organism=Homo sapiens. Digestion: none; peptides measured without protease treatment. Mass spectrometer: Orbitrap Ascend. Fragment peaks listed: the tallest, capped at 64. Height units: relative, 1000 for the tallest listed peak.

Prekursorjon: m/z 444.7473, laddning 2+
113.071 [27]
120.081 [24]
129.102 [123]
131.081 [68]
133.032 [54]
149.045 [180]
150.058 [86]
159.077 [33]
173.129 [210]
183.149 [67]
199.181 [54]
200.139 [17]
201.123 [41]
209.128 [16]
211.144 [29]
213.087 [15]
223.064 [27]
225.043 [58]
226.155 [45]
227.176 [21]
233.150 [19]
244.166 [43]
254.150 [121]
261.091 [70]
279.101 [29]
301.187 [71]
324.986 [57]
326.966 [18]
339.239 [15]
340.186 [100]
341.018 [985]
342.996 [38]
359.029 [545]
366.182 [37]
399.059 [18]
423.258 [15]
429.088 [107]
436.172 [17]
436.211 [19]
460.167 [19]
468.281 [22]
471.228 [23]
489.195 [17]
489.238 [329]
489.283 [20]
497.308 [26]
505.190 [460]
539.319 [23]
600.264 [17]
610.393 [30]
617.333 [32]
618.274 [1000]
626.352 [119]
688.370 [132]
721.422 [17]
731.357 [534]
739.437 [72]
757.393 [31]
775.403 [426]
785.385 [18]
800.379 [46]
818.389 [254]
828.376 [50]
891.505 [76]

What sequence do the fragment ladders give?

The uncharged mass of the precursor at m/z 444.7473 (2+) is 887.480 Da.

We read the y series from the C-terminus, starting from water plus a proton (19.018):
y1 150.058: +131.040 = M
y2 279.101: +129.043 = E
y4 489.238: +210.137 = a gap, perhaps L/I + P
y5 617.333: +128.095 = K
y6 688.370: +71.037 = A
y7 775.403: +87.033 = S
Taking the last y ion from MH+ leaves 113.08 = L/I

b series, read from the N-terminus, starting from a proton (1.007):
b2 201.123: +200.116 = a gap, perhaps L/I + S, or T + V
b(n) 497.308: +296.185 = an unread stretch
b(n) 610.393: +113.085 = L/I
b(n) 739.437: +129.044 = E
Last b -> MH+ - H2O (whole peptide): 131.04 = M

Joining the ladders at b 497.308 and y 489.238: 97.05 = P

We match the spectrum to ISAKPLEM, calculated mass 887.479 Da. These steps cannot tell L from I.

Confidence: 99%
Peak labels:
  775.403 y7
  489.238 y4
  173.129 a2
  688.370 y6
  254.150 b3-H2O
  340.186 int(PLE)
  150.058 y1
  739.437 b7
  261.091 y2-H2O
  244.166 a3
  201.123 b2
  617.333 y5
  757.393 y7-H2O
  610.393 b6
  279.101 y2
  497.308 b5
  471.228 y4-H2O
  468.281 int(KPLE)
  721.422 b7-H2O
  339.239 int(KPL)